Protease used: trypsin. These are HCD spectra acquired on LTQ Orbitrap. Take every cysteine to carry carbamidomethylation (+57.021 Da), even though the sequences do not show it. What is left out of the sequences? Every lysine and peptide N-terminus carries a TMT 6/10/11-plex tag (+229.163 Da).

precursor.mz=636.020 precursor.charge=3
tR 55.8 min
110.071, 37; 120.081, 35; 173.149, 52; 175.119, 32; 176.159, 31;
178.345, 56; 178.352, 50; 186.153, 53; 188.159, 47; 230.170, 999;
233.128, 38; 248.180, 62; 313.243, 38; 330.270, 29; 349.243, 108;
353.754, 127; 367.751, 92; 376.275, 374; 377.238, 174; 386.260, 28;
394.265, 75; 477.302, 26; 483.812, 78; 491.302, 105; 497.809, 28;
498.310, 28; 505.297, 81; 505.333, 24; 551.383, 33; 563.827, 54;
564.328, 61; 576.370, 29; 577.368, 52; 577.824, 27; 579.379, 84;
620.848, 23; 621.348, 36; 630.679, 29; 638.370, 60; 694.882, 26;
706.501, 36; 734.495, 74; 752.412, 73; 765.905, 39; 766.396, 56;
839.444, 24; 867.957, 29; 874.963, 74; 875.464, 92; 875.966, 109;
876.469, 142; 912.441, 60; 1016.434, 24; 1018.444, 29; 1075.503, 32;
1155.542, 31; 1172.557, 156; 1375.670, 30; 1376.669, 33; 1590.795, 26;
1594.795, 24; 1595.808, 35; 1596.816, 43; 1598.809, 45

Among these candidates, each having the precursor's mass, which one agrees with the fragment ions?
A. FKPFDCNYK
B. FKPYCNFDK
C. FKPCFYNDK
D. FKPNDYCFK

B.

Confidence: 0.99
Ions assigned: 120.081 -> imm F; 230.170 -> whole tag; 349.243 -> a1; 367.751 -> b2^2+; 376.275 -> y1; 377.238 -> b1; 491.302 -> y2; 497.809 -> b4^2+; 498.310 -> b4^2+ iso1; 577.824 -> b5^2+; 621.348 -> y3-NH3; 638.370 -> y3; 706.501 -> a2; 734.495 -> b2; 752.412 -> y4; 912.441 -> y5; 1075.503 -> y6; 1155.542 -> y7-NH3; 1172.557 -> y7